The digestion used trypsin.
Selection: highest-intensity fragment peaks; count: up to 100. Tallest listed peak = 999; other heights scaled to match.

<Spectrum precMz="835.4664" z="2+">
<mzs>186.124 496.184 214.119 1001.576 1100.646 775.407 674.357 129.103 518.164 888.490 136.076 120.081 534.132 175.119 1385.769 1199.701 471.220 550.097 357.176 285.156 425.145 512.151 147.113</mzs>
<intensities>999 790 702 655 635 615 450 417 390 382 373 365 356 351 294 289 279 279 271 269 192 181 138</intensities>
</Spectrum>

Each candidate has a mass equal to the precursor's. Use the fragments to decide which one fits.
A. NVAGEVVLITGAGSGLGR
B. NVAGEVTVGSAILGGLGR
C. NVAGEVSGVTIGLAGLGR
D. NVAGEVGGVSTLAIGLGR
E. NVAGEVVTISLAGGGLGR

NVAGEVVLITGAGSGLGR, choice A.

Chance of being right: 0.99
Annotated peaks:
175.119 → y1
674.357 → y8
775.407 → y9
888.490 → y10
1001.576 → y11
1100.646 → y12
1199.701 → y13
1385.769 → y15
214.119 → b2
285.156 → b3
471.220 → b5
186.124 → a2
357.176 → internal VAGE